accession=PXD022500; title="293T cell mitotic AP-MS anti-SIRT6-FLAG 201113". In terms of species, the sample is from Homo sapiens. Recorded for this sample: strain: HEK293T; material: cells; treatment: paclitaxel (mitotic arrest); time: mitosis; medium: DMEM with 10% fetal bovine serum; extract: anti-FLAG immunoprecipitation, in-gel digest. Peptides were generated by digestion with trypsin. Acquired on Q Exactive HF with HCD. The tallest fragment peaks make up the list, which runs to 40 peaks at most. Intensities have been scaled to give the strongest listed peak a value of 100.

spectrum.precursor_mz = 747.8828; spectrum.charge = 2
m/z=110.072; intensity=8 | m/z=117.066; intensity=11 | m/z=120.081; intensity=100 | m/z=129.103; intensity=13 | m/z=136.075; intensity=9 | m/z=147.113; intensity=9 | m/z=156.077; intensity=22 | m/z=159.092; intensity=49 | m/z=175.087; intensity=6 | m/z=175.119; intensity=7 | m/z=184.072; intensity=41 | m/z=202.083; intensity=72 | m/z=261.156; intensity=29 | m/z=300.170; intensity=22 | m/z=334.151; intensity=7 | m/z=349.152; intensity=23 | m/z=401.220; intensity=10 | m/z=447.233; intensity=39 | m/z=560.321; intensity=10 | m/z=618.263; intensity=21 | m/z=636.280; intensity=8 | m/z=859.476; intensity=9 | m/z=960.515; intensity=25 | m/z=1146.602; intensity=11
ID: [Carbamidomethyl]-SGFWTIWLWNK, probability 75%; else other, probability 25%
Observed mass: 1493.751 Da
Ions assigned:
* 117.066 = a1+
* 120.081 = immonium F
* 129.103 = y1-H2O+
* 147.113 = y1+
* 159.092 = immonium W
* 184.072 = b2-H2O+
* 202.083 = b2+
* 261.156 = y2+
* 300.170 = internal IW
* 349.152 = b3+
* 401.220 = internal WTI
* 447.233 = y3+
* 560.321 = y4+
* 618.263 = b5-H2O+
* 636.280 = b5+
* 859.476 = y6+
* 1146.602 = y8+